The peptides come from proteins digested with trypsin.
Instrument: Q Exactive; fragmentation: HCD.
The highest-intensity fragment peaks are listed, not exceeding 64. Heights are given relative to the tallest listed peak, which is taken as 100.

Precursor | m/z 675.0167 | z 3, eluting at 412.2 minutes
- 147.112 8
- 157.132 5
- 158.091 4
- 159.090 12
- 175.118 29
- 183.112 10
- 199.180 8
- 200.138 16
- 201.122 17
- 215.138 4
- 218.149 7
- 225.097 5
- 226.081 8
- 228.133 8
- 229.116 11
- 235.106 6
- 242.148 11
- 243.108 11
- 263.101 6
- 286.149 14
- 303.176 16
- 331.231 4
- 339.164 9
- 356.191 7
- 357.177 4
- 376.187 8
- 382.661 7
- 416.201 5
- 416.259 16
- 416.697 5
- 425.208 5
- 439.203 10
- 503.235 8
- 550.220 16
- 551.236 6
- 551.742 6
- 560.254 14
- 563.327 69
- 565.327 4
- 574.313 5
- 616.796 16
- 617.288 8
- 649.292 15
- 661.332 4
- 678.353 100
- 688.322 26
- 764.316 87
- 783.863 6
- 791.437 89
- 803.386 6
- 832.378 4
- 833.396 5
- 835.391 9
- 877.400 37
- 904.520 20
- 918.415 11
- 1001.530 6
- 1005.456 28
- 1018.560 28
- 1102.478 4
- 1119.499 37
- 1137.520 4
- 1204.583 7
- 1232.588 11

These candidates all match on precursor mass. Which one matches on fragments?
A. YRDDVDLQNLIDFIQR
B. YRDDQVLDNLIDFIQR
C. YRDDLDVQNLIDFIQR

A = YRDDVDLQNLIDFIQR.

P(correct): 0.90
Interpreted peaks: {"678.353": "y(5)", "791.437": "y(6)", "764.316": "b(6)", "563.327": "y(4)", "1119.499": "b(9)", "877.400": "b(7)", "175.118": "y(1)", "1018.560": "y(8)", "1005.456": "b(8)", "904.520": "y(7)", "201.122": "int(DL-CO)", "550.220": "b(4)", "416.259": "y(3)", "616.796": "b(10)^2+", "303.176": "y(2)", "200.138": "int(NL-CO)", "649.292": "b(5)", "560.254": "b(9)^2+", "286.149": "y(2)-NH3", "242.148": "int(LQ)", "243.108": "int(QN)", "229.116": "int(DL)", "1232.588": "b(10)", "439.203": "b(7)^2+", "503.235": "b(8)^2+", "376.187": "int(IDF)", "228.133": "int(NL)", "1204.583": "a(10)", "382.661": "b(6)^2+", "356.191": "int(LQN)", "551.742": "b(9)-NH3^2+", "1001.530": "y(8)-NH3", "235.106": "int(DF-CO)", "263.101": "int(DF)", "158.091": "y(1)-NH3", "1102.478": "b(9)-NH3", "357.177": "int(DLQ)", "661.332": "y(5)-NH3"}